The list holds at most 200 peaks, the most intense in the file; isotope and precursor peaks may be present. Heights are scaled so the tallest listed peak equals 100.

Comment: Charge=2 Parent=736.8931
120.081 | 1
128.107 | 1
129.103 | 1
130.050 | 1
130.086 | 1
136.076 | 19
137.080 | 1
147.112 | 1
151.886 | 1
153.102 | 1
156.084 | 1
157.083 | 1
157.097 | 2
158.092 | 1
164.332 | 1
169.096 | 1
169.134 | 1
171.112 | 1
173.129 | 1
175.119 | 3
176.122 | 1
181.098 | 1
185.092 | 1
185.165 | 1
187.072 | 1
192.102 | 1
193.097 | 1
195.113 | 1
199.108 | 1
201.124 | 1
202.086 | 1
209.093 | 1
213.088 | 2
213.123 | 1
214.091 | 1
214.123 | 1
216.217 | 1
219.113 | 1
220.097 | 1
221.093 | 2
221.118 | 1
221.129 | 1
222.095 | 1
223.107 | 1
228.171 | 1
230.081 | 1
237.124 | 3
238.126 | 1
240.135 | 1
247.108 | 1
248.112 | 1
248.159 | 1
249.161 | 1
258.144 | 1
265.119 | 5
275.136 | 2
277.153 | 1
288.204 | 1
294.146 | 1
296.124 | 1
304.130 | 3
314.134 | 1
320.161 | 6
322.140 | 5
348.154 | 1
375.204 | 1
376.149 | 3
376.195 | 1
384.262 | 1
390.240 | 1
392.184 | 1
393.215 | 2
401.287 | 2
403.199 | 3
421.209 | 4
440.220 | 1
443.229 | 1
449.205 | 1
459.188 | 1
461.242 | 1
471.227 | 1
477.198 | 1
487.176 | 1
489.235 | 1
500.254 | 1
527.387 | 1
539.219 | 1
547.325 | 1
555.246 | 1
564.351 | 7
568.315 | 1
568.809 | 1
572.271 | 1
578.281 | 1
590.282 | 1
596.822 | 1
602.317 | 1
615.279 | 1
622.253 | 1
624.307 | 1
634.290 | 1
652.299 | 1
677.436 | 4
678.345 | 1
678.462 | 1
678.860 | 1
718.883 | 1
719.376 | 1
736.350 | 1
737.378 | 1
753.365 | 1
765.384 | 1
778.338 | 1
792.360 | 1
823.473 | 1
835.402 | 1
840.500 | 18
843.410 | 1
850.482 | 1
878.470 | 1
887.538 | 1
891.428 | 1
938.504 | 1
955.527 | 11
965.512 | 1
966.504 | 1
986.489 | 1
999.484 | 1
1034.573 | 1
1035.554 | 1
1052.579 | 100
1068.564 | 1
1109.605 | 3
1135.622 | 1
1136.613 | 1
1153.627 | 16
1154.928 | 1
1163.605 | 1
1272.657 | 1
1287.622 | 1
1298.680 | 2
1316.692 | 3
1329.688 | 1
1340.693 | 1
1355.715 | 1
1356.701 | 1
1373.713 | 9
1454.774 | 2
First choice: VGYTPDYIYLLR (99%)
Mods: none
Elemental formula: C71H105N15O19
Theoretical neutral mass: 1471.7711 Da
Share of listed intensity explained: 90%
Cleavages seen: 11 of 11
Measured neutral mass: 1471.772 Da
Residues the ladder does not order: none
What each peak is: 129.103 = a2; 136.076 = Imm-Y; 137.080 = Imm-Y+i; 157.097 = b2; 158.092 = y1-17; 171.112 = internal TP-28; 175.119 = y1; 176.122 = y1+i; 181.098 = internal TP-18; 185.092 = internal PD-28; 193.097 = internal GY-28; 199.108 = internal TP; 213.088 = internal PD; 214.091 = internal PD+i; 221.093 = internal GY; 222.095 = internal GY+i; 237.124 = internal YT-28; 238.126 = internal YT-28+i; 247.108 = internal YT-18; 248.112 = internal YT-18+i; 249.161 = internal YI-28; 265.119 = internal YT; 277.153 = internal YI; 288.204 = y2; 296.124 = internal TPD-18; 304.130 = internal GYT-18; 314.134 = internal TPD; 320.161 = b3; 322.140 = internal GYT; 376.149 = internal PDY; 384.262 = y3-17; 390.240 = internal IYL; 392.184 = internal DYI; 393.215 = a4; 401.287 = y3; 403.199 = b4-18; 421.209 = b4; 440.220 = internal YIY; 477.198 = internal YTPD; 489.235 = internal PDYI; 500.254 = b5-18; 547.325 = y4-17; 555.246 = internal DYIY; 564.351 = y4; 568.315 = y9-18^2; 568.809 = y9-17^2; 615.279 = b6-18; 652.299 = internal PDYIY; 677.436 = y5; 765.384 = internal PDYIYL; 778.338 = b7-18; 823.473 = y6-17; 840.500 = y6; 891.428 = b8-18; 938.504 = y7-17; 955.527 = y7; 1034.573 = y8-18; 1035.554 = y8-17; 1052.579 = y8; 1135.622 = y9-18; 1153.627 = y9; 1298.680 = b11; 1316.692 = y10; 1373.713 = y11

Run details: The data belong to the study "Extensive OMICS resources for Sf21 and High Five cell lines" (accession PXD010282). Species listed for the study: Spodoptera frugiperda and Trichoplusia ni. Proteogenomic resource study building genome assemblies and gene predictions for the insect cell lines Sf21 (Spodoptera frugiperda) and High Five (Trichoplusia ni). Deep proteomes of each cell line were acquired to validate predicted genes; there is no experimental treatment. Sample details: strain: High Five; material: cells; extract: tryptic peptides, high pH reversed-phase prefractionated; method: MaxQuant Andromeda peak list, HCD FTMS. Digestion was done with trypsin. The software merged each recognised isotope cluster into one peak at charge 1.